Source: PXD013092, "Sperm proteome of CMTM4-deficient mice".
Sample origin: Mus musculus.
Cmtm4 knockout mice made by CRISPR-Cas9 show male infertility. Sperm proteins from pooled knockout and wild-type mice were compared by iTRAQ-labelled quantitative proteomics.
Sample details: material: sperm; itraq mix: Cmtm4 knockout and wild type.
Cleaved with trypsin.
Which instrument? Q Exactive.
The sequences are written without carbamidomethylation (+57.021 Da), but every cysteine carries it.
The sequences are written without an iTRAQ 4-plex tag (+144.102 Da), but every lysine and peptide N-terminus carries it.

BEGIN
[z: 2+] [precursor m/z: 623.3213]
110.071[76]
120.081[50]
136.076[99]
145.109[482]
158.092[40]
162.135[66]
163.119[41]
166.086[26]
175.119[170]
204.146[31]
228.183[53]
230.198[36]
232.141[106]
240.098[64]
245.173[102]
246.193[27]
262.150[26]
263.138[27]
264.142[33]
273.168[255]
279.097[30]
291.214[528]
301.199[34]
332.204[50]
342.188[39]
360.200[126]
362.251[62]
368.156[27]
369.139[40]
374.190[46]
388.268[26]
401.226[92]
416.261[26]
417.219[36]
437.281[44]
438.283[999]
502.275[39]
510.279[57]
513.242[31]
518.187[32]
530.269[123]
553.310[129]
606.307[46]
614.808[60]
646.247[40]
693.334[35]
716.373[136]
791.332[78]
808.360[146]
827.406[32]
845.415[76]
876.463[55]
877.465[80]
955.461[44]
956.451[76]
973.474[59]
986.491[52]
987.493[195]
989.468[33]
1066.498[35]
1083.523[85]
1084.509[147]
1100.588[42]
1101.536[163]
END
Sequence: QQEYDFK 99%
Monoisotopic mass: 1244.6281 Da
Share of listed intensity explained: 60%
Cleavages seen: 6 of 6
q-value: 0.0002
Source protein: Lamin-B2 (Lmnb2, P21619)
Location: 227-233
Taxon: Mus musculus
Neutral mass: 1244.628 Da
Stretches of unproven order: none
Fragment assignments:
imm(F)	120.081
imm(Y)	136.076
whole tag	145.109
a1	245.173
b1	273.168
YD internal	279.097
y1	291.214
b2	401.226
y2	438.283
a3	502.275
b3-NH3	513.242
b3	530.269
y3	553.310
precursor-NH3^2	614.808
b4	693.334
y4	716.373
b5-NH3	791.332
b5	808.360
y5-H2O	827.406
y5	845.415
y6-H2O	955.461
y6-NH3	956.451
y6	973.474